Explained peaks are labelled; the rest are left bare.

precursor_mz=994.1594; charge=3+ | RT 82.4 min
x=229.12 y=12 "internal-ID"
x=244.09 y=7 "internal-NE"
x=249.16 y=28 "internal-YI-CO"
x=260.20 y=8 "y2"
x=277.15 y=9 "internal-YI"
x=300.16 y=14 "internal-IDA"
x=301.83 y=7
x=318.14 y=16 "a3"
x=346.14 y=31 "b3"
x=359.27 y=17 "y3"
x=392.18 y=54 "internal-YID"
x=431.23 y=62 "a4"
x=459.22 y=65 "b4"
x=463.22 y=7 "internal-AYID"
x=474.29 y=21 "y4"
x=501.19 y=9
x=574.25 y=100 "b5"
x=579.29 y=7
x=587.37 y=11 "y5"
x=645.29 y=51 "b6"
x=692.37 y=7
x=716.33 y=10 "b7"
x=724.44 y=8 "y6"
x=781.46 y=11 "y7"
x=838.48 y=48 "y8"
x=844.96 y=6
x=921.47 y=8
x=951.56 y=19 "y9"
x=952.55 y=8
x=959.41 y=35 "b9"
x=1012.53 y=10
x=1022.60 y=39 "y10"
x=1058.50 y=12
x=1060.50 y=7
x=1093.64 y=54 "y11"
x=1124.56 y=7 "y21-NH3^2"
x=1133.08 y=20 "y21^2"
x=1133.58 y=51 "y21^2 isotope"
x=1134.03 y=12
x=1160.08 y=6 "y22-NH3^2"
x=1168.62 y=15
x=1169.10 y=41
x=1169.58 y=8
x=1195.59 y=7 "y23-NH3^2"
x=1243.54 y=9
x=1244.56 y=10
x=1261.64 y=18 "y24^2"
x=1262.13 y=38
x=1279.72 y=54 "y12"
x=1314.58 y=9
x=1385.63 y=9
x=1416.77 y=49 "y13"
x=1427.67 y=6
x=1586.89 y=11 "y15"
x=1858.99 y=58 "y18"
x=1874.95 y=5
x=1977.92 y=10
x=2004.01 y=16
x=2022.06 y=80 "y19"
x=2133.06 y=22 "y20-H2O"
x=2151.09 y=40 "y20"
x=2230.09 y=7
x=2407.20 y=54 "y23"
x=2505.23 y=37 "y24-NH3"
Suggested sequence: [Gln->pyro-Glu]-QAYIDAANEYGNTGLHWAALGGHLDVIK (confident, 99%)
Chemical formula: C135H198N36O41
Theoretical neutral mass: 2979.4515 Da
Bond coverage: 21 of 27
Residues whose order the peaks leave open: Q1-Y3, G11-T13, G14-L15, I27-K28

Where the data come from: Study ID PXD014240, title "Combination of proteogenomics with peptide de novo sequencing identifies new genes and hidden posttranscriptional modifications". Organism: Sordaria macrospora. Recorded for this sample: strain: R19027 (wild type); genotype: wild type; genome: PRJNA391581; material: mycelium; time: 7 days; medium: BMM liquid medium; method: trypsin digestion, pH 8. The peptides result from digestion with trypsin.